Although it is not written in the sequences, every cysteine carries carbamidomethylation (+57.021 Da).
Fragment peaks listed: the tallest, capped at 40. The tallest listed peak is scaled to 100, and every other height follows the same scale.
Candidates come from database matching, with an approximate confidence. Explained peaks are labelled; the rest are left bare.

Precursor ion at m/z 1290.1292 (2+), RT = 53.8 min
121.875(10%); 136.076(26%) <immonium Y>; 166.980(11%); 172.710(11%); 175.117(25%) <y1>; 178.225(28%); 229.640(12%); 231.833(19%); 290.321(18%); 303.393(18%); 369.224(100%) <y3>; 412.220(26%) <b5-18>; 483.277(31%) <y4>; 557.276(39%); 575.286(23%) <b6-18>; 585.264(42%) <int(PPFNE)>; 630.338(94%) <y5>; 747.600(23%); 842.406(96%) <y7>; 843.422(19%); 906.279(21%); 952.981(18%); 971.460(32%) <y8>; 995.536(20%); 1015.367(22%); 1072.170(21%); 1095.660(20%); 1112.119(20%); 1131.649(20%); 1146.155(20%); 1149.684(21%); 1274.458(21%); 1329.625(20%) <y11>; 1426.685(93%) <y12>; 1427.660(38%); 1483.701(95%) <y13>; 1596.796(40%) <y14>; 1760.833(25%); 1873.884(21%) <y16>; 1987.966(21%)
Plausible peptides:
  SLAGTYLNYLGPPFNEPDFNPPR 0.99
Molecular formula: C120H171N29O35; Monoisotopic mass: 2578.2492 Da; Precursor error: -2.1 ppm; Intensity explained: 60%; Bonds covered: 11 of 22; Precursor neutral mass: 2578.244 Da; Stretches of unproven order: S1-L7, N8-Y9, P13-N15, P17-D18

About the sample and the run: Sample conditions: run type: standard. The spectra were recorded with HCD fragmentation. The sample consists of synthetic peptides.